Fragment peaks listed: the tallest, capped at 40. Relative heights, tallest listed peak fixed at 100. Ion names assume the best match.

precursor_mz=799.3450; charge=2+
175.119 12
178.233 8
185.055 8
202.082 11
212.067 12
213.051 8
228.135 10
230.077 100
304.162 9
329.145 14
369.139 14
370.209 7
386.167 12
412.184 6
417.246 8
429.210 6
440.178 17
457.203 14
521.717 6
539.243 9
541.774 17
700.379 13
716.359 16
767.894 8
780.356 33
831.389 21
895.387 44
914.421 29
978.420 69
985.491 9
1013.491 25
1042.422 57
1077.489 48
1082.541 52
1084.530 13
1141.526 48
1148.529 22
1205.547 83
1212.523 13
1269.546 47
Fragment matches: y1 175.119; a2 202.082; b2-H2O 212.067; b2-NH3 213.051; internal-VGA 228.135; b2 230.077; y2 304.162; b3 329.145; b4-NH3 369.139; b4 386.167; y3 417.246; a5 429.210; b5-NH3 440.178; b5 457.203; y8 2+ 521.717; b6-NH3 539.243; y6-CH4SO 716.359; y6 780.356; y7-CH4SO 831.389; y7 895.387; y8-CH4SO 978.420; y8 1042.422; y9-CH4SO 1077.489; y10-CH4SO 1148.529; y11-CH4SO 1205.547; y10 1212.523; y11 1269.546
Possible sequences: {"DNVGAVM[Oxidation]DSM[Oxidation]ELER": 0.99}
PTMs: oxidation on M7 and oxidation on M10 | Elemental formula: C62H104N18O27S2 | Calculated monoisotopic mass: 1596.6760 Da | Observed mass: 1596.675 Da | Order not shown by the fragments: D1-N2, S9-E11

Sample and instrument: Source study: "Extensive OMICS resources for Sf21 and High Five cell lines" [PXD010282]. Species listed for the study: Spodoptera frugiperda and Trichoplusia ni. Experimental condition: strain: High Five; material: cells; extract: tryptic peptides, high pH reversed-phase prefractionated; method: MaxQuant Andromeda peak list, HCD FTMS. The protease here was trypsin. Where isotope peaks gave a fragment's charge, it was converted to its singly charged m/z.